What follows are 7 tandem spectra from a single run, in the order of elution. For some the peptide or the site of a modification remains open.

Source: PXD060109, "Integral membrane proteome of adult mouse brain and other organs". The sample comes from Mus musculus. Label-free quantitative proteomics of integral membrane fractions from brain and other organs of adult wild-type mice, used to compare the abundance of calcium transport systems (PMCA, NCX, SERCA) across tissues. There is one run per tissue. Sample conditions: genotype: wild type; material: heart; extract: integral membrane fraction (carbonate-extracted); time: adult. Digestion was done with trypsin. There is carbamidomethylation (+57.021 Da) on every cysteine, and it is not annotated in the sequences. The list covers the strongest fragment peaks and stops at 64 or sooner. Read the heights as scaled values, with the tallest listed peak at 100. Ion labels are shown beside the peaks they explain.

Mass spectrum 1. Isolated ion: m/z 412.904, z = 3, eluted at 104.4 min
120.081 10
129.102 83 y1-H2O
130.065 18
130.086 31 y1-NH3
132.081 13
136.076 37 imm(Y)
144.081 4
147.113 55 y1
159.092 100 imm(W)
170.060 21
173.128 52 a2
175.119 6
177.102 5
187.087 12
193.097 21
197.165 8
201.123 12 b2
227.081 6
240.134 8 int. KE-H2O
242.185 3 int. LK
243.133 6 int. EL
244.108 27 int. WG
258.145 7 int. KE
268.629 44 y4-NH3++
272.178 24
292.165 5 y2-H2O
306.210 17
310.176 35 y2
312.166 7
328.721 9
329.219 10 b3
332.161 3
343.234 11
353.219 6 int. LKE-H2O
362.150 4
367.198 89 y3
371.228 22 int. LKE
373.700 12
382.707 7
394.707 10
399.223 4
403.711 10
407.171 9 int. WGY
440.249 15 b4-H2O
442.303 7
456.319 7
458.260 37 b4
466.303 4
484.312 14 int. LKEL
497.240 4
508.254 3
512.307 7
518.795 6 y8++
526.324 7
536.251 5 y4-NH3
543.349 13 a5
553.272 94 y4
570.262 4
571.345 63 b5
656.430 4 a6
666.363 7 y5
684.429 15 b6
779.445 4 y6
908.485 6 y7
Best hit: SLKELLWGYK
Assignment confidence: near certain, 99%
Lower-ranked matches: -
Protein's organism: Mus musculus; Stretches of unproven order: S1-L2

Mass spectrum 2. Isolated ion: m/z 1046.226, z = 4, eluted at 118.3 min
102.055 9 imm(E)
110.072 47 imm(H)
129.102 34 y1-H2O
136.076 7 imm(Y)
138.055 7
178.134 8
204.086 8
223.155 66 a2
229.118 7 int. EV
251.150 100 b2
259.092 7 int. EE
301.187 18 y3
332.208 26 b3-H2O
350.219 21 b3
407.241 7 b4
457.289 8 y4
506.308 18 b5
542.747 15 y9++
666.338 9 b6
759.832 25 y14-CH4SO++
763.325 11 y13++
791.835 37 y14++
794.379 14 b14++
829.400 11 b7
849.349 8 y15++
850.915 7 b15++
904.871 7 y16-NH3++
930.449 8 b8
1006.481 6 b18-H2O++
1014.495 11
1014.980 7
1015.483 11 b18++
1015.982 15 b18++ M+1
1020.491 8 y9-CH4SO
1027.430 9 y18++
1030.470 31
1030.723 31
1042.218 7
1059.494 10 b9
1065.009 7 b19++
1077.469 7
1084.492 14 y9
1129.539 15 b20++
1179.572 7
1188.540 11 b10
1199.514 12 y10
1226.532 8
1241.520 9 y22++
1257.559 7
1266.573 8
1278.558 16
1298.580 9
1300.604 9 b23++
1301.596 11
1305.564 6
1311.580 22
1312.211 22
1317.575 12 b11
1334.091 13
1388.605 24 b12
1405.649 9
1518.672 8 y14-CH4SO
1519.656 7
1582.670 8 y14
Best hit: HLVGVCYTEEEAKALAEEVEVQDGPNDDGEM[Oxidation]FM[Oxidation]RPGK
Assignment confidence: near certain, 99%
Lower-ranked matches: -
Protein's organism: Mus musculus; Stretches of unproven order: H1-L2, K13-A14, A16-E18, V21-Q22, P25-D27, G29-M33, P35-K37

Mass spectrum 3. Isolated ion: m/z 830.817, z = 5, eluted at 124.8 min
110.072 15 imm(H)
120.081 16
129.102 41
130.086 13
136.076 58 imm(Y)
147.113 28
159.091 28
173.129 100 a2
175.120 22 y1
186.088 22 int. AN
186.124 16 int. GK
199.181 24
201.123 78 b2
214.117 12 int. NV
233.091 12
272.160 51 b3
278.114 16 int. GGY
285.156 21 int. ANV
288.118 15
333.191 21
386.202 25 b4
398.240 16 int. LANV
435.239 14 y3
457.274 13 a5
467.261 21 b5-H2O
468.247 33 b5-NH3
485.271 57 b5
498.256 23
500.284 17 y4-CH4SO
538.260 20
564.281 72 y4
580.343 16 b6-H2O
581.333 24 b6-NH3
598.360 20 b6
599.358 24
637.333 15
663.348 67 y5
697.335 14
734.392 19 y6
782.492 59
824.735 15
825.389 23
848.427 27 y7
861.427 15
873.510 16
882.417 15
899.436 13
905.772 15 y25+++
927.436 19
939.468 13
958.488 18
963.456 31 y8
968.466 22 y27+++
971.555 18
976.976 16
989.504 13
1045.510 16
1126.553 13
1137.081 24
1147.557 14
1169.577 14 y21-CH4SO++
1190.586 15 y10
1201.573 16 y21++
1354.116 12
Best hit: SLANVILGGYGTTSTAGGKPM[Oxidation]EISGTHTEINLDNAVEM[Oxidation]IR
Assignment confidence: very likely, 90%
Lower-ranked matches: -
Protein's organism: Mus musculus; Stretches of unproven order: S1-L2, L7-T13, S14-T15, A16-K19, P20-I30, N31-L32, M38-I39

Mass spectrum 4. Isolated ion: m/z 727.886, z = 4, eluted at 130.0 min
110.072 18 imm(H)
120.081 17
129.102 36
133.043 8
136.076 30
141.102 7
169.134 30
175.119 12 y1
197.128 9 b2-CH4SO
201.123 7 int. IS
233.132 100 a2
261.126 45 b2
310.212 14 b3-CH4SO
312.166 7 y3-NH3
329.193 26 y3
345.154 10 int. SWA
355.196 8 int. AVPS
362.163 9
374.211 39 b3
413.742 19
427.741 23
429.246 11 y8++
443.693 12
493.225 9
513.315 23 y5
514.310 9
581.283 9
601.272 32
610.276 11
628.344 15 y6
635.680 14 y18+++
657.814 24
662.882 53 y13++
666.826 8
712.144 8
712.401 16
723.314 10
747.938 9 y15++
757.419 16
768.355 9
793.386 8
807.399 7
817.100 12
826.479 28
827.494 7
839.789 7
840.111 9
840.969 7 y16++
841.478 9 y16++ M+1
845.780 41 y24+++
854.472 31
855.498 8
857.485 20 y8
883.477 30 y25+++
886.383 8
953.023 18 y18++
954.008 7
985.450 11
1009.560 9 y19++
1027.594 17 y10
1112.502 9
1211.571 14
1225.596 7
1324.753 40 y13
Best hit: M[Oxidation]LISSEDVLHSWAVPSLGLKTDAIPGR
Assignment confidence: near certain, 99%
Lower-ranked matches: -
Stretches of unproven order: M1-L2, S4-V8, H10-S11, A13-V14, P15-L17, G18-L19, K20-T21, A23-I24, P25-G26

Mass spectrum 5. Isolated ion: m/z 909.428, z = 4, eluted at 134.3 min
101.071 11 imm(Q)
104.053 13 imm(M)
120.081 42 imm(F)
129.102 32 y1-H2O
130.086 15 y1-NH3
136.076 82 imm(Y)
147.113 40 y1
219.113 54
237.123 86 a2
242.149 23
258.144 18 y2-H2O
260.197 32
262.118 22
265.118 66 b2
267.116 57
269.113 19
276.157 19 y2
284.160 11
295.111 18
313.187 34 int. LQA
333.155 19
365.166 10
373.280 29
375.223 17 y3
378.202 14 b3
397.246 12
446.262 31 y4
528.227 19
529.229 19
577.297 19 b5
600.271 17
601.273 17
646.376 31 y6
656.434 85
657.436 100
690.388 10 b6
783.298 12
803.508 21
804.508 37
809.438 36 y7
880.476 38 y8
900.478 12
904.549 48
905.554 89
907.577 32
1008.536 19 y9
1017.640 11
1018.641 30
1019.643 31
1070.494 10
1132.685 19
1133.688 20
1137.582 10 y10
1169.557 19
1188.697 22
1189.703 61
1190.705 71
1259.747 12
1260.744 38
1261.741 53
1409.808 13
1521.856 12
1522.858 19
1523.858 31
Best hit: TYLQALPYFDRLDYVSMM[Oxidation]CNEQAYSIAVEK
Assignment confidence: toss-up, 45%
Lower-ranked matches: TYLQALPYFDRLDYVSM[Oxidation]MCNEQAYSIAVEK (toss-up, 40%)
Too few site-determining ions to place the modification firmly.
Protein's organism: Mus musculus
Looks chimeric with: YMGGFAGNITFPSVILK (2+, m/z 907.98): 260.20 (y2), 295.11 (b2), 373.28 (y3), 656.43 (y6), 904.55 (y8), 1017.64 (y9), 1188.70 (y11)

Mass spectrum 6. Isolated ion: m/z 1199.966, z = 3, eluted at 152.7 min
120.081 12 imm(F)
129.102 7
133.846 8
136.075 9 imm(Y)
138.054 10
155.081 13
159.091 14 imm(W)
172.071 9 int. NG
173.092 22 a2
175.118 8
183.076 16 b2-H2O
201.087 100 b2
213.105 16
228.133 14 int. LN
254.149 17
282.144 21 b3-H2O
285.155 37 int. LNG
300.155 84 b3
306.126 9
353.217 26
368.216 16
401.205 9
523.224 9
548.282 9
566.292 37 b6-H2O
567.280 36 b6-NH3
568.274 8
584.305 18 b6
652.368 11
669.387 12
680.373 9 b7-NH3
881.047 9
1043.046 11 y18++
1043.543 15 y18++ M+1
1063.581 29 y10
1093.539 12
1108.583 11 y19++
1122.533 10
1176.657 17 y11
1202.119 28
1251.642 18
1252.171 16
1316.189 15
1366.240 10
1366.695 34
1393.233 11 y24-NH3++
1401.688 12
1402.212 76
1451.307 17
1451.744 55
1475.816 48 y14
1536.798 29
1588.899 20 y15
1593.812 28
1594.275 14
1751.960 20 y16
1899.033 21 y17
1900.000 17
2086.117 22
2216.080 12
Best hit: EAVLNGLVATEVWMWFYIGEIIGKRGIVGYDV
Assignment confidence: very likely, 90%
Lower-ranked matches: -
Protein's organism: Mus musculus; Stretches of unproven order: E1-A2, L4-G6, L7-W13, G19-I21, G23-V32

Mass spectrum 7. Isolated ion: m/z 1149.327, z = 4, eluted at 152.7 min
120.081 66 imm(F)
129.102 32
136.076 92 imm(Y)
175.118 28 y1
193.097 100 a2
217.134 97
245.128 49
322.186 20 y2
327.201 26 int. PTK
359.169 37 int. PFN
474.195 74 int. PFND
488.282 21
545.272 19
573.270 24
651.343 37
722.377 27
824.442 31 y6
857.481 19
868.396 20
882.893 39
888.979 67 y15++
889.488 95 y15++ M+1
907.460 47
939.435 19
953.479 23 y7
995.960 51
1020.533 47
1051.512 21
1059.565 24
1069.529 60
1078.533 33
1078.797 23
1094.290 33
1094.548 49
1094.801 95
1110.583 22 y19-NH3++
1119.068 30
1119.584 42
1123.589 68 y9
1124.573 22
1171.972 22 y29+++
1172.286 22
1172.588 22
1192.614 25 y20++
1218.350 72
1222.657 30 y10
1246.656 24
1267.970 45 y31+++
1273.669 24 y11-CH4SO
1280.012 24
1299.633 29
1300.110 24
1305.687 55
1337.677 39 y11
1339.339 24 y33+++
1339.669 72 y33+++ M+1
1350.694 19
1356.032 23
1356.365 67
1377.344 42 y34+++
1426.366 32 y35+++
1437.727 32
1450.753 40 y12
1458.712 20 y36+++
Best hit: GYPFNDVCQWFIDRADLIFVVFDPTKLDVGLELEM[Oxidation]LFR
Assignment confidence: very likely, 90%
Lower-ranked matches: -
Protein's organism: Mus musculus; Stretches of unproven order: G1-Y2, D6-V7, C8-Q9, W10-I18, F19-D23, P24-K26, G30-L31, L33-L36